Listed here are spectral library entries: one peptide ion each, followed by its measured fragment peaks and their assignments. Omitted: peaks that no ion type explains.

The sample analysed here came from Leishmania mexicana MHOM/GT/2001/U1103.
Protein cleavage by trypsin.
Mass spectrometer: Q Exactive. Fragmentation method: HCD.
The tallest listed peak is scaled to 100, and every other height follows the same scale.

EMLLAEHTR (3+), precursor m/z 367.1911
[613.305, 100] = y5
[413.225, 56] = y3
[542.267, 45] = y4
[276.166, 27] = y2
[726.388, 26] = y6
[207.116, 18] = y3^2
[307.156, 18] = y5^2
[524.256, 10] = y4-H2O
[262.632, 10] = y4-H2O^2
[233.095, 9] = a2
[363.698, 9] = y6^2
[396.198, 9] = y3-NH3
[338.146, 8] = internal AEH
[596.280, 8] = y5-NH3
[595.293, 7] = y5-H2O
[258.157, 5] = y2-H2O
[259.140, 4] = y2-NH3
[395.214, 4] = y3-H2O
[271.638, 4] = y4^2
Confidence in the match: 0.99

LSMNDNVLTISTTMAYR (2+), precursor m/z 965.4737
[1156.603, 100] = y10
[1043.521, 64] = y9
[829.393, 53] = y7
[942.474, 33] = y8
[1255.690, 11] = y11
[1369.707, 10] = y12
[448.150, 10] = internal SMND
[1484.721, 9] = y13
[1138.603, 9] = y10-H2O
[443.190, 8] = internal NDNV
[230.075, 7] = internal ND
[219.079, 6] = internal SM
[344.119, 6] = internal NDN
[201.123, 5] = b2
Confidence in the match: 0.99

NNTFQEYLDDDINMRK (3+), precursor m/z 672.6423
[1006.463, 100] = y8
[891.435, 50] = y7
[548.296, 48] = y4
[661.379, 46] = y5
[1119.551, 45] = y9
[776.407, 45] = y6
[1282.603, 41] = y10
[212.067, 40] = b2-NH3
[229.093, 38] = b2
[1411.650, 23] = y11
[312.130, 20] = b3-H2O
[531.268, 17] = y4-NH3
[405.177, 16] = internal FQE
[434.255, 16] = y3
[989.437, 15] = y8-NH3
[988.450, 13] = y8-H2O
[421.170, 11] = internal QEY
[346.088, 10] = internal DDD
[303.214, 6] = y2
[644.355, 6] = y5-NH3
Confidence in the match: 0.99

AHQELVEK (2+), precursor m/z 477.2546
[209.103, 100] = b2
[258.145, 43] = y2-H2O
[466.203, 37] = b4
[181.109, 34] = a2
[371.192, 34] = internal QEL
[276.155, 28] = y2
[337.162, 27] = b3
[258.108, 26] = internal QE
[579.285, 25] = b5
[728.388, 20] = y6-NH3
[266.125, 15] = internal HQ
[508.254, 14] = internal HQEL
[353.183, 14] = internal QEL-H2O
[745.408, 13] = y6
[470.258, 12] = internal QELV
[617.351, 11] = y5
[375.224, 10] = y3
[727.402, 10] = y6-H2O
[240.098, 10] = internal QE-H2O
[488.307, 9] = y4
[395.167, 6] = internal HQE
[678.359, 5] = b6
[551.293, 5] = a5
[230.114, 4] = internal QE-CO
[229.118, 4] = internal VE
[243.134, 4] = internal EL
[562.263, 4] = b5-NH3
[377.159, 4] = internal HQE-H2O
[441.739, 3] = y7^2
Confidence in the match: 0.99

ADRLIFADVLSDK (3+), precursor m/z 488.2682
[349.172, 100] = y3
[569.340, 85] = b5
[343.172, 80] = b3
[462.256, 72] = y4
[541.345, 68] = a5
[902.472, 66] = b8
[456.256, 58] = b4
[262.139, 47] = y2
[716.410, 45] = b6
[676.352, 38] = y6
[688.413, 33] = a6
[187.108, 32] = internal DV-CO
[428.262, 26] = a4
[747.388, 26] = y7
[334.139, 20] = internal FAD
[215.102, 19] = internal DV
[286.139, 18] = internal ADV
[326.146, 16] = b3-NH3
[191.118, 14] = internal FA-CO
[444.245, 11] = y4-H2O
[439.230, 11] = b4-NH3
[187.072, 11] = b2
[219.113, 11] = internal FA
[331.161, 10] = y3-H2O
[787.447, 9] = b7
[759.450, 9] = a7
[315.177, 8] = a3
[185.165, 8] = internal VL-CO
[328.186, 7] = internal DVL
[244.129, 7] = y2-H2O
[298.141, 7] = internal LSD-H2O
[201.123, 7] = internal LS
[894.461, 6] = y8
[213.160, 5] = internal VL
[415.217, 5] = internal DVLS
[245.112, 4] = y2-NH3
[316.149, 4] = internal LSD
[399.224, 4] = internal ADVL
Confidence in the match: 0.99